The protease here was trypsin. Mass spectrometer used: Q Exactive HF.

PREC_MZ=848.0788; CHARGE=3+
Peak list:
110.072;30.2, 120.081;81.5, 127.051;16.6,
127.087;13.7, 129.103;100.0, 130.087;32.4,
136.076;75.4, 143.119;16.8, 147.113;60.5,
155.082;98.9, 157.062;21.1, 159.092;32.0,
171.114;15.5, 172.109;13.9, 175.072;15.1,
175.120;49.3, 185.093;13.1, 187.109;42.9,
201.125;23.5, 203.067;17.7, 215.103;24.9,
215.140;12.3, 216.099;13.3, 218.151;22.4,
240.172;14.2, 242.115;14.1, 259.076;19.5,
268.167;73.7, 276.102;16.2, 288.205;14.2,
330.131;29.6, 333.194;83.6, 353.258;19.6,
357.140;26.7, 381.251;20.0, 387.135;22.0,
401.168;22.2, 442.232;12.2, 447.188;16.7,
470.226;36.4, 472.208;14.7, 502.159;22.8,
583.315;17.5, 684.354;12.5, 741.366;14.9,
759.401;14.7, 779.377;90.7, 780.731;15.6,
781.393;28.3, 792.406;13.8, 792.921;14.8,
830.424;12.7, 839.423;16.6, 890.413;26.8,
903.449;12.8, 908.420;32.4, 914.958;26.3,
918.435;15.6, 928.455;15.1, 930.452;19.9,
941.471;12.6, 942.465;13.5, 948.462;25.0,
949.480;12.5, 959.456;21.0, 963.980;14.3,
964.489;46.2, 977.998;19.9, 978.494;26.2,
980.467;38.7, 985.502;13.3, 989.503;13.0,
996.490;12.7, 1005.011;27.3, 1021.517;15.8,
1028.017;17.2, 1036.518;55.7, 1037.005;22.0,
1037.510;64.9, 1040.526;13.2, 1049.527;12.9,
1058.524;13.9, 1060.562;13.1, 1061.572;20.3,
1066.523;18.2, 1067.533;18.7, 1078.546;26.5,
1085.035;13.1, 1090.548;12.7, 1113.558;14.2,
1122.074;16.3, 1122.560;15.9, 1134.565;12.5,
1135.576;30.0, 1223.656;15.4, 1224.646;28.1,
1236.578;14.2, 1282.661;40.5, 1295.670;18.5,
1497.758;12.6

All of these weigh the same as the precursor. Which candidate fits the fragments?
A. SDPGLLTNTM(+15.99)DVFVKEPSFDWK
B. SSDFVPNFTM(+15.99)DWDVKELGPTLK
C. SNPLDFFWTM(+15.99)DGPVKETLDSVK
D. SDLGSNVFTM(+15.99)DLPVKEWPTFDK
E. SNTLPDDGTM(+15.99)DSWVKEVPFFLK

Answer A: SDPGLLTNTM(+15.99)DVFVKEPSFDWK. Count the b and y ions that match: 15 for A, 2 for B, 2 for C, 3 for D and 1 for E.

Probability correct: 0.99
Fragment annotation: y1 147.113 | y2 333.194 | y6 779.377 | y7 908.420 | y8 1036.518 | y9 1135.576 | y10 1282.661 | y16++ 980.467 | y17++ 1037.005 | y19++ 1122.074 | y20+++ 780.731 | b2 203.067 | b4 357.140 | b5 470.226 | b6 583.315 | b7 684.354 | y1-H2O 129.103 | y1-NH3 130.087 | y3-NH3++ 216.099 | y7-H2O 890.413 | y16-CH4SO++ 948.462 | y17-CH4SO++ 1005.011 | y17-H2O++ 1028.017 | y18-NH3++ 1085.035 | y19-NH3++ 1113.558 | a2 175.072 | a5 442.232 | int. PGL 268.167 | int. PGLL 381.251 | int. PSFD 447.188 | F immonium 120.081 | W immonium 159.092